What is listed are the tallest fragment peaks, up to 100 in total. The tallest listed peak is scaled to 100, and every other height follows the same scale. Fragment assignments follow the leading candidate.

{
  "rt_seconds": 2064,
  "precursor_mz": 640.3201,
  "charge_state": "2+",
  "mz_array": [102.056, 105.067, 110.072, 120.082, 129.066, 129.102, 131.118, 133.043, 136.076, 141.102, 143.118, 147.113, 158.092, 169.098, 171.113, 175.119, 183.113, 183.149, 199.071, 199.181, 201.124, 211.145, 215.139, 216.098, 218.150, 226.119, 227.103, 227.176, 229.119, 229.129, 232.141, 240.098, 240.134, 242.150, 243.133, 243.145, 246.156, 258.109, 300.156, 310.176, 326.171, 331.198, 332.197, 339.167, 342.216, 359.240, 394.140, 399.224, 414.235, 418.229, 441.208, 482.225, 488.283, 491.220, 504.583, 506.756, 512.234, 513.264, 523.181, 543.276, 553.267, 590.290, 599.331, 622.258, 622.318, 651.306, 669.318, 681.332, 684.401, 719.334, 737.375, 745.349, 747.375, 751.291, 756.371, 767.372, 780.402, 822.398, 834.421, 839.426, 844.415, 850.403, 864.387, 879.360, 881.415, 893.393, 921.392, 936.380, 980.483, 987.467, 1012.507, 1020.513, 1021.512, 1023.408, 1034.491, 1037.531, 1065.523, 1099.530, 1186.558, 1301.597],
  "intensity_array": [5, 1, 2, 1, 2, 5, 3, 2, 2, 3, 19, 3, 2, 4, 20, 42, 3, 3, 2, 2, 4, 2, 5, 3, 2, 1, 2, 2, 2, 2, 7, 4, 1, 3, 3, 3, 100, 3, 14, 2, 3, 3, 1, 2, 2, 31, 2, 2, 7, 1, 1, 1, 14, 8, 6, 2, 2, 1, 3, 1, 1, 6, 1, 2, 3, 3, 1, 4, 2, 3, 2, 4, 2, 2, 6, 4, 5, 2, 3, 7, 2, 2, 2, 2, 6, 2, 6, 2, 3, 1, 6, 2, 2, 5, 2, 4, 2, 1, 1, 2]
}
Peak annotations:
175.119 y1
246.156 y2
359.240 y3
488.283 y4
767.372 y6
881.415 y7
441.208 y7^2
980.483 y8
171.113 b2
300.156 b3
399.224 b4
513.264 b5
921.392 b8
1034.491 b9
553.267 b10^2
158.092 y1-NH3
229.129 y2-NH3
342.216 y3-NH3
864.387 y7-NH3
143.118 a2
201.124 int. EV-CO
215.139 int. LE-CO
229.119 int. EV
243.133 int. LE
243.145 int. NK
394.140 int. NKC(triox)
523.181 int. NKC(triox)E
102.056 immonium E
Proposed sequence: GLEVNKC(triox)EIAR
ID confidence: very likely
Other possibilities: none close
Modified residues: trioxidation on C7; Theoretical neutral mass: 1278.6238 Da; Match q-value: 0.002; Neutral mass: 1278.626 Da

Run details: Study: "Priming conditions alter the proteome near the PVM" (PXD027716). The sample is from Mus musculus. Methanol-fixed infected cells (2 h post-infection) stained for GBP2 and T. gondii; AutoSTOMP 2-photon photo-biotinylation of target regions; urea/SDS lysis, streptavidin bead enrichment, SDS elution, trypsin digestion; label-free LC-MS/MS on Q Exactive HF. Sample conditions: strain: T. gondii ME49 expressing GFP and luciferase; material: bone marrow-derived dendritic cells; treatment: Toxoplasma gondii infection; time: 2 h post-infection. Cleavage enzyme: trypsin. Run on Q Exactive HF, fragmented with HCD.